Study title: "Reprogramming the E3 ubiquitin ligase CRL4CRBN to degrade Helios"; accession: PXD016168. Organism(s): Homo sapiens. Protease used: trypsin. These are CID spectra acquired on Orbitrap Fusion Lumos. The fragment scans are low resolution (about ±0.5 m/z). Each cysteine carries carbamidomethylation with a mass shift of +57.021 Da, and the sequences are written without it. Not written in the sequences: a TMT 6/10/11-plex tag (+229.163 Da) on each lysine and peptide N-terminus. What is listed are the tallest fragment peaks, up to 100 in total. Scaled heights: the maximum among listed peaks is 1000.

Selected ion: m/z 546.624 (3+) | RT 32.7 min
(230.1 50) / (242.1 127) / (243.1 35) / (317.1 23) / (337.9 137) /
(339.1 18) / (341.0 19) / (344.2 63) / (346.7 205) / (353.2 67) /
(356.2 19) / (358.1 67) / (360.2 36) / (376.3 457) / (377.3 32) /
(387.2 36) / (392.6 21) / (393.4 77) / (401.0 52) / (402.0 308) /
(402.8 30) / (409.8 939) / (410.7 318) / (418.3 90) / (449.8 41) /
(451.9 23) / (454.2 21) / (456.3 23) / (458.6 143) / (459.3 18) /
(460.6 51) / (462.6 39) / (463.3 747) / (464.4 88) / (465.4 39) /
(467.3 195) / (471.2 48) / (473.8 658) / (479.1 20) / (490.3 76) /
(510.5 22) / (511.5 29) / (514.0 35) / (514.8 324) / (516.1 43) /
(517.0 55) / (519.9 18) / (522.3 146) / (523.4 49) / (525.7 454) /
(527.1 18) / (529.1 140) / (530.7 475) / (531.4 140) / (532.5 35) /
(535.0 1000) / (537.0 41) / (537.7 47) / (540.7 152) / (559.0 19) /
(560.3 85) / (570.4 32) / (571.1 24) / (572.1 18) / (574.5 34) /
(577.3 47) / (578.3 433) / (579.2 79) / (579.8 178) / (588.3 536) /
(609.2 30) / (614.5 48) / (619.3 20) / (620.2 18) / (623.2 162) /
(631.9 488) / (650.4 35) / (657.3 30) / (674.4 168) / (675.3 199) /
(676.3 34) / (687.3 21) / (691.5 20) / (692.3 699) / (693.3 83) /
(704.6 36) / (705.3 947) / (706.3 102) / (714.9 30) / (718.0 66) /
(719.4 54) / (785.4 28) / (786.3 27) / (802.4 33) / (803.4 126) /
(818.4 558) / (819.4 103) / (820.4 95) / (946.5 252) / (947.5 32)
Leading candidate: MESQLQNDSK, 0.99
Calculated mass: 1636.8496 Da; Matched intensity: 61%; Cleavages seen: 8 of 9; Protein match: Structural maintenance of chromosomes protein 4 (SMC4, Q9NTJ3); Organism: Homo sapiens; Neutral mass: 1636.850 Da
Interpreted peaks:
ion	m/z
y4++	346.7
y1	376.3
y1 isotope	377.3
b5++	409.8
y2	463.3
y2 isotope	464.4
y6++	467.3
b6++	473.8
b2	490.3
b7++	530.7
y7++	531.4
p-H2O+++	540.7
y3-H2O or b3-NH3	560.3
b3	577.3
y3	578.3
y3 isotope	579.2
b8++	588.3
b9++	631.9
y4-H2O	674.4
y4-NH3	675.3
y4-NH3 isotope	676.3
b4-H2O	687.3
y4	692.3
y4 isotope	693.3
b4	705.3
b4 isotope	706.3
b5	818.4
b5 isotope	819.4
b6	946.5
b6 isotope	947.5